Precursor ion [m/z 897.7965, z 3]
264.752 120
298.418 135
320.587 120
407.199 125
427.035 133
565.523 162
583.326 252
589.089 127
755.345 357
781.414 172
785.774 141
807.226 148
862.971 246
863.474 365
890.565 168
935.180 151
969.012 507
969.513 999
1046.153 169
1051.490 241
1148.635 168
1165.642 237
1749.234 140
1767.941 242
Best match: FNDQHIPDSPYLVPVVAPANDARR
Conf.: about even, 60%
Observed mass: 2690.368 Da
Explained peaks: 583.326 [y11²⁺]; 755.345 [b6]; 781.414 [y7-H2O]; 862.971 [y16²⁺]; 863.474 [y16²⁺ isotope]; 969.012 [y18²⁺]; 969.513 [y9]; 1165.642 [y11]

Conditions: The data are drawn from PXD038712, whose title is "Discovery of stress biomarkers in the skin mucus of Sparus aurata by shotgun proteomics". The sample was taken from Sparus aurata. Sample conditions: material: skin mucus; treatment: hypoxia. Digestion of the proteins employed trypsin. Instrument = Q Exactive.